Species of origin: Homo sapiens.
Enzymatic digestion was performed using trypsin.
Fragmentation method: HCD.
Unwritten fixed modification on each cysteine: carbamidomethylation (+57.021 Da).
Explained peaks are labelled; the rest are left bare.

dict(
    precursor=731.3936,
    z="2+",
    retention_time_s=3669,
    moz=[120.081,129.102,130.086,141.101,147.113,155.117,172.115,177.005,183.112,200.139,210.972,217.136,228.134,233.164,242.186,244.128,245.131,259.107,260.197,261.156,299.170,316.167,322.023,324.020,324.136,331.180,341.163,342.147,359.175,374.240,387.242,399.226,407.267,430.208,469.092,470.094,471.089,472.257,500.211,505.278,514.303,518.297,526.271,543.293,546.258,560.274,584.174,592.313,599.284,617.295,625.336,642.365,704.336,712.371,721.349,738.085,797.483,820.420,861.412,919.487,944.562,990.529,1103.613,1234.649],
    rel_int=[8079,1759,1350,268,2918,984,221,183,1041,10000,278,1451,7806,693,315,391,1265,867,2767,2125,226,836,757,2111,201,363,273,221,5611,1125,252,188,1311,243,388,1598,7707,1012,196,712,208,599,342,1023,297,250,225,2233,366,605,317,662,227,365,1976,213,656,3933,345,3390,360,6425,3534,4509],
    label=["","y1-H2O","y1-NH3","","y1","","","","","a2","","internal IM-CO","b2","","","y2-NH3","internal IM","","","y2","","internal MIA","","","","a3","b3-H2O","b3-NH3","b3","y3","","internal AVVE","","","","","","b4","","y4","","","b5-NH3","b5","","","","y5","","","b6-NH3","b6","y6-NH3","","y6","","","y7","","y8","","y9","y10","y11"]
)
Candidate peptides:
#1 NIMIAVVESMINK (confidence 0.99)
Modifications: none | Theoretical neutral mass: 1460.7731 Da | Mass error: -0.3 ppm | Explained intensity: 66% | Bond coverage: 11 of 12 | Organism: Homo sapiens